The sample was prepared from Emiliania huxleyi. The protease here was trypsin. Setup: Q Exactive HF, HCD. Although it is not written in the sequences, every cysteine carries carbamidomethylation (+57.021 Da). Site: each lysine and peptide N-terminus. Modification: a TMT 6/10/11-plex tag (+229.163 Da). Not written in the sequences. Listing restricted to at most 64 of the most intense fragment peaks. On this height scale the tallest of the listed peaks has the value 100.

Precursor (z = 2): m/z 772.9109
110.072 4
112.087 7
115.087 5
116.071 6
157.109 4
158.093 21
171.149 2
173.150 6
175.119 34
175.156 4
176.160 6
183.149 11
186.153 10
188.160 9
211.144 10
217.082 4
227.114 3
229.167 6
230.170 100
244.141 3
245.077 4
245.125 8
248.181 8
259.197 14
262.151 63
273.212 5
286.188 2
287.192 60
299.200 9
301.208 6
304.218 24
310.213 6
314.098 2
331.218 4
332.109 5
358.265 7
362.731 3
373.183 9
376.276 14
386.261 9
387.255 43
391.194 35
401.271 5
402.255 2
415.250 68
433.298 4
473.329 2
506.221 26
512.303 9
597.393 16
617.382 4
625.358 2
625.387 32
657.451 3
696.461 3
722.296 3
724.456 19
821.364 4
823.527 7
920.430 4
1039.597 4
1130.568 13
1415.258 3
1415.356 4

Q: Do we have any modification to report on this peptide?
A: No.

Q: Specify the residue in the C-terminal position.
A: Arginine, symbol R.

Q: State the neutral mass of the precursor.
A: With 1.00728 as the proton mass, (m/z − 1.00728) × 2 = 1543.807 Da.

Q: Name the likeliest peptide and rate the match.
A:
1. GQPIVVTDDESR, 99%

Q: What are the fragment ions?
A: 112.09 = imm R-17; 157.11 = y1-18; 158.09 = y1-17; 175.12 = y1; 183.15 = int PI-28; 211.14 = int PI; 217.08 = int TD; 230.17 = cleaved tag; 244.14 = y2-18; 245.08 = int DE; 245.13 = y2-17; 259.20 = a1; 262.15 = y2; 287.19 = b1; 310.21 = int PIV; 314.10 = int TDD-18; 332.11 = int TDD; 373.18 = y3-18; 387.26 = a2; 391.19 = y3; 415.25 = b2; 506.22 = y4; 512.30 = b3; 597.39 = a4; 625.36 = int PIVVTD; 625.39 = b4; 696.46 = a5; 722.30 = y6; 724.46 = b5; 821.36 = y7; 823.53 = b6; 920.43 = y8; 1039.60 = b8; 1130.57 = y10

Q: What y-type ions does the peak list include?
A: y1, y2, y3, y4, y6, y7, y8 and y10.

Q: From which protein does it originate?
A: 3,4-dihydroxy-2-butanone-4-phosphate synthase (EMIHUDRAFT_240699, R1EM54), residues 52 to 63; it is shared, with other genes numbering 1.

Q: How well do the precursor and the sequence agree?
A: Against the calculated m/z of 772.9095, the error is +1.8 ppm.